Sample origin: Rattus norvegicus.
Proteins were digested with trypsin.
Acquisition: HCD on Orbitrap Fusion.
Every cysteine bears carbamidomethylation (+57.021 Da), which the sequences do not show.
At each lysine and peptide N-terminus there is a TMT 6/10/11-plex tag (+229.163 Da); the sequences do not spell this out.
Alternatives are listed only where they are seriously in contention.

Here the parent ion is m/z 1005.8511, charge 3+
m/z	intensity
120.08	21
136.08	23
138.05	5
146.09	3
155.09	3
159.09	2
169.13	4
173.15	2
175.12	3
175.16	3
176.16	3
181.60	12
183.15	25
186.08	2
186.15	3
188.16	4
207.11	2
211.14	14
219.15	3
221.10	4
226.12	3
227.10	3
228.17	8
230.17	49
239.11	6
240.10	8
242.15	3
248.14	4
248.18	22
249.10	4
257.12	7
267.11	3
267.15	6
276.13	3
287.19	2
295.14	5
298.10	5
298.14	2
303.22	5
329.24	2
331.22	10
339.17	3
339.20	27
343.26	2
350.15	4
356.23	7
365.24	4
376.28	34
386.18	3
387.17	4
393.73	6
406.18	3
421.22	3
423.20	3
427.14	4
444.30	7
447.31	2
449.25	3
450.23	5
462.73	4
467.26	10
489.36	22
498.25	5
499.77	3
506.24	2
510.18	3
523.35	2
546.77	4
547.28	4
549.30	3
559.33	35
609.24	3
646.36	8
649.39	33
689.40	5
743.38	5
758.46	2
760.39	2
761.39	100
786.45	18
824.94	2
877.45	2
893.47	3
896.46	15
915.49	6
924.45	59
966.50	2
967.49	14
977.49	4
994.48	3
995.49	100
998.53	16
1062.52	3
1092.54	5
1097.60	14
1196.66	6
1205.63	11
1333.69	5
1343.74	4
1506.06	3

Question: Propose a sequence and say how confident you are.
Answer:
#1 TLDSDYAPLQQFFVVM[Oxidation]EHCLK	99%

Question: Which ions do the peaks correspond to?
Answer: 120.08 = Imm-F, 136.08 = Imm-Y, 183.15 = internal PL-CO, 211.14 = internal PL, 230.17 = intact tag, 239.11 = internal EH-CO, 242.15 = internal LQ, 248.14 = internal QF-CO, 249.10 = internal EH-H2O, 257.12 = internal QQ, 267.11 = internal EH, 267.15 = internal FF-CO, 276.13 = internal QF, 295.14 = internal FF, 298.10 = internal HC, 303.22 = a_1, 331.22 = b_1, 339.20 = internal PLQ, 376.28 = y_1, 393.73 = y_4^2, 423.20 = internal QFF, 427.14 = internal EHC, 444.30 = b_2, 449.25 = y_5-H2O^2, 467.26 = internal PLQQ, 489.36 = y_2, 559.33 = b_3, 646.36 = b_4, 649.39 = y_3, 743.38 = b_5-H2O, 761.39 = b_5, 786.45 = y_4, 896.46 = a_6, 915.49 = y_5, 924.45 = b_6, 967.49 = a_7, 977.49 = b_7-H2O, 995.49 = b_7, 998.53 = y_6-CH4SO, 1062.52 = y_6, 1092.54 = b_8, 1097.60 = y_7-CH4SO, 1196.66 = y_8-CH4SO, 1205.63 = b_9, 1333.69 = b_10, 1343.74 = y_9-CH4SO